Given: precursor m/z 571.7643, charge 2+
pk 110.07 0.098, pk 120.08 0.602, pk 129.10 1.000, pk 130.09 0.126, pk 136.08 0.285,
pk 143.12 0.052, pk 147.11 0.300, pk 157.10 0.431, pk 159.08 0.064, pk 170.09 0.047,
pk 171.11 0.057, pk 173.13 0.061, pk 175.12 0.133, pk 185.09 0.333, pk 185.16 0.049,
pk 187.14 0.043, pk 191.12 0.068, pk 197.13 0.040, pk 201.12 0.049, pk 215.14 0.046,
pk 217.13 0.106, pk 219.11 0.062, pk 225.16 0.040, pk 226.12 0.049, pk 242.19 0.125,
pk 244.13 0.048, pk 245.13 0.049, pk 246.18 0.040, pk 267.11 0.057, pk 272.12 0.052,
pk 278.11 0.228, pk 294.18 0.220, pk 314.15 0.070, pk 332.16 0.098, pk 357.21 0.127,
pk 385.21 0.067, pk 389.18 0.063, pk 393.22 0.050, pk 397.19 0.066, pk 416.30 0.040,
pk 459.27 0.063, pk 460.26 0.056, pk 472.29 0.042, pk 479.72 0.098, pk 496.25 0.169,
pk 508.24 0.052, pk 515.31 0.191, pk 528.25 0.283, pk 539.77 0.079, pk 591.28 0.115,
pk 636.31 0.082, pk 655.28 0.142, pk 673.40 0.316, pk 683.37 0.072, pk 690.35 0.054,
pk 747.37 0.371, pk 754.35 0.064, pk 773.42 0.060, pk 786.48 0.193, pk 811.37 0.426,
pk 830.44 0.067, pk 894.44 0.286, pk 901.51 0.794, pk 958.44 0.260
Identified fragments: {"y1 +K": 147.11, "y2 +V": 246.18, "y3 +M[+15.9949]": 393.22, "y4 +D": 508.24, "y5 +M[+15.9949]": 655.28, "y6 +V": 754.35, "y7 +G": 811.37, "y8 +F": 958.44, "y8^2": 479.72, "y9^2 +P": 528.25, "b2 +SP": 185.09, "b3 +F": 332.16, "b4 +G": 389.18, "y1-H2O": 129.10, "y1-NH3": 130.09, "y5-CH4SO": 591.28, "y6-CH4SO": 690.35, "y7-CH4SO": 747.37, "y7-H2O^2": 397.19, "y8-CH4SO": 894.44, "y9-CH4SO^2": 496.25, "b3-H2O": 314.15, "a2": 157.10, "parent-CH4SO^2": 539.77, "imm. F": 120.08}
Proposed sequence: SPFGVM[+15.9949]DM[+15.9949]VK
Match confidence: 0.99
Modified residues: oxidation on M6 and oxidation on M8; Molecular formula: C49H79N11O16S2; Precursor error: -0.6 ppm; Bonds covered: 9 of 9; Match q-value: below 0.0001; Protein match: Periplasmic monocarboxylate binding protein of TRAP transport system (SMUL_1915, A0AA86E018); Residues: 73-82; Species: Sulfurospirillum multivorans; Measured neutral mass: 1141.514 Da

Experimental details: Species in the dataset: Sulfurospirillum multivorans and Sulfurospirillum cavolei NBRC 109482. Proteomics of Sulfurospirillum multivorans and Sulfurospirillum cavolei to study fermentative hydrogen production. Cells were grown on pyruvate alone (fermentation) or pyruvate with fumarate as electron acceptor (respiration), and their proteomes were compared to identify the hydrogenase and enzymes involved in fermentation. Cells lysed by bead mill; crude extract run briefly into SDS gel, band excised, reduced, alkylated, trypsin digested, ZipTip desalted; nano-LC C18 90 min gradient, Orbitrap Fusion DDA with HCD. The sample: material: cells; extract: crude extract, short SDS gel cleanup. Protease used: trypsin. Instrument and fragmentation method: Orbitrap Fusion, HCD.